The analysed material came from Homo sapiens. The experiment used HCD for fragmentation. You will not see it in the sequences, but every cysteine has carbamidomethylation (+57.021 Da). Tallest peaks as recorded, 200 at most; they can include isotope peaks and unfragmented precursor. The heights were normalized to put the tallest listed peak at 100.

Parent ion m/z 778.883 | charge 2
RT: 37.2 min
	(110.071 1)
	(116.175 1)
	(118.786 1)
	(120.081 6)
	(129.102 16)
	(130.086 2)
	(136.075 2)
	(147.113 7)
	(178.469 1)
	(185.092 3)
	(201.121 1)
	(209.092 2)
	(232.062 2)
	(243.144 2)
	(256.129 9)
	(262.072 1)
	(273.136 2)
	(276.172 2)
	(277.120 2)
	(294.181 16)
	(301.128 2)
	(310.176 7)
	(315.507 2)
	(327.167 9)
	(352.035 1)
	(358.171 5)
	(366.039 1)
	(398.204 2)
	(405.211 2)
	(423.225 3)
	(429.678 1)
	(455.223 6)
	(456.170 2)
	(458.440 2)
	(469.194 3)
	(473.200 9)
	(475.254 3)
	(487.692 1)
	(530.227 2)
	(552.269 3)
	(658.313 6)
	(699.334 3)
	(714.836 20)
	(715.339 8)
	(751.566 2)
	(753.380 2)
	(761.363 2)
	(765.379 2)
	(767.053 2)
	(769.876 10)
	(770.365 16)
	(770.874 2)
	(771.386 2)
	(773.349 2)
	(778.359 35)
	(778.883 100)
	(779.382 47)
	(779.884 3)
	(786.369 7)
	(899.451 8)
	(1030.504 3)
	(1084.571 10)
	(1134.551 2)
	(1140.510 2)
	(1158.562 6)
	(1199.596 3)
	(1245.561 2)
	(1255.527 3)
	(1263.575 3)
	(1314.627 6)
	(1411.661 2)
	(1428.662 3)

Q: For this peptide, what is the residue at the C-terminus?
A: K (lysine).

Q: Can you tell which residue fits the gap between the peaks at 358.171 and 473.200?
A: Taking the difference yields 115.029, in agreement with aspartate (D), residue mass 115.027.

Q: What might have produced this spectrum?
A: KNDDGKLSFEEFK
Chance of being right: 0.99

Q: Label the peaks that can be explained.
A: parent²⁺ at 778.88, parent²⁺ iso1 at 779.38, y_12²⁺ at 714.84, y_2 at 294.18, y_1-H2O at 129.10, parent-NH3²⁺ at 770.37, y_9 at 1084.57, parent-H2O²⁺ at 769.88, b_4 at 473.20, y_12²⁺ iso1 at 715.34, y_7 at 899.45, y_6 at 786.37, y_1 at 147.11, imm(F) at 120.08, b_6 at 658.31, y_11 at 1314.63, b_3 at 358.17, y_10 at 1199.60, parent²⁺ iso2 at 779.88, y_4 at 552.27, y_3 at 423.23, y_5 at 699.33, y_12 at 1428.66, b_11 at 1263.58, y_1-NH3 at 130.09, y_2-H2O at 276.17, b_10 at 1134.55, y_12-NH3 at 1411.66, b_11-H2O at 1245.56, b_2 at 243.14, b_5 at 530.23, b_7 at 771.39, b_4-NH3 at 456.17, internal FE at 277.12, b_7-H2O at 753.38, y_3-H2O at 405.21, internal LS at 201.12

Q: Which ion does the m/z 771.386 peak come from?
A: The peak at m/z 771.386 comes from b_7, that is, the first 7 residues (KNDDGKL), charge 1+.